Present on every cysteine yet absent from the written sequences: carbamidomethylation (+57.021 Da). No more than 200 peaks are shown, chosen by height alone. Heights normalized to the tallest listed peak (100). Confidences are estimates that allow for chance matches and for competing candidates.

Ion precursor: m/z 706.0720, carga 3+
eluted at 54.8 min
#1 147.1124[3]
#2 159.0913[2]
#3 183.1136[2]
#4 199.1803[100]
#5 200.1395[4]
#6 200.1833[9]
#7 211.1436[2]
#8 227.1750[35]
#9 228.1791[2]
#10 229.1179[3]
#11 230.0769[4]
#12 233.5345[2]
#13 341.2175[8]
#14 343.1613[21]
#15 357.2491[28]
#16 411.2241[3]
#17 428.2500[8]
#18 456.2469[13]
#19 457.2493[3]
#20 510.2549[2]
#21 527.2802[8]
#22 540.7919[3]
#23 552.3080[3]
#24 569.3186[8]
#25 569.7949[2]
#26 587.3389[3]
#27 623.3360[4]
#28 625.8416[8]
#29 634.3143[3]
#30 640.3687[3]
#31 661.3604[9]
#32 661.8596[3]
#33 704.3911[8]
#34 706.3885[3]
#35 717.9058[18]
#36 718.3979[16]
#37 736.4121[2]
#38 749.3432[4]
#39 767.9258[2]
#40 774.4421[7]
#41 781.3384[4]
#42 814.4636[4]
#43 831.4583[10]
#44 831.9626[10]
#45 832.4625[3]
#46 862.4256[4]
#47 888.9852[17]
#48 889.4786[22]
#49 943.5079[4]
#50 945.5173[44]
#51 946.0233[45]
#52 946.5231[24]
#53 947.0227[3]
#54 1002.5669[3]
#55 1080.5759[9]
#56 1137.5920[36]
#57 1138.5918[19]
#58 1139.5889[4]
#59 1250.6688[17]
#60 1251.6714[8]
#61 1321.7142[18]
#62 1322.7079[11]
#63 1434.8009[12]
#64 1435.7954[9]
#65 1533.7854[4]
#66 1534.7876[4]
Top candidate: LILDNILAIGHENITEPLK (very high)
Mods: none
Formula: C96H162N24O29
Theoretical neutral mass: 2115.1940 Da
Precursor error: +0.1 ppm
Explained intensity: 83%
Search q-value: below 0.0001
Source protein: COP9 signalosome complex subunit 4 (NEZAVI_LOCUS14293, A0A9P0HRG3)
Organism: Nezara viridula
Neutral mass: 2115.194 Da
Interpreted peaks: y1 (147.1124), a2 (199.1803), a2 13C (200.1833), internal-PL (211.1436), b2 (227.1750), b2 13C (228.1791), internal-LD (229.1179), internal-DN (230.0769), internal-NIL (341.2175), internal-LDN (343.1613), y3 (357.2491), internal-ILDN (456.2469), internal-ILDN 13C (457.2493), y9^2 (540.7919), b5-NH3 (552.3080), b5 (569.3186), y5 (587.3389), y11^2 (625.8416), y12^2 (661.3604), y12^2 13C (661.8596), y13^2 (717.9058), y14^2 (774.4421), y7 (814.4636), y15^2 (831.4583), y15^2 13C (831.9626), y15^2 13C2 (832.4625), y16^2 (888.9852), y8 (943.5079), y17^2 (945.5173), y17^2 13C (946.0233), y17^2 13C2 (946.5231), y17^2 13C3 (947.0227), y9 (1080.5759), y10 (1137.5920), y10 13C (1138.5918), y10 13C2 (1139.5889), y11 (1250.6688), y11 13C (1251.6714), y12 (1321.7142), y12 13C (1322.7079), y13 (1434.8009), y13 13C (1435.7954)

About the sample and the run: Source species: Nezara viridula. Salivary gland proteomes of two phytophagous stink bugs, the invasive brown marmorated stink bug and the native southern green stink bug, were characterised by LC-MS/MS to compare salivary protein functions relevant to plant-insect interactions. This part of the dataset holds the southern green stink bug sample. Experimental condition: material: salivary glands; sex and stage: mature female; extract: soluble protein extract, trypsin digest. Proteins were cut into peptides with trypsin. The mass spectrometer was Q Exactive Plus.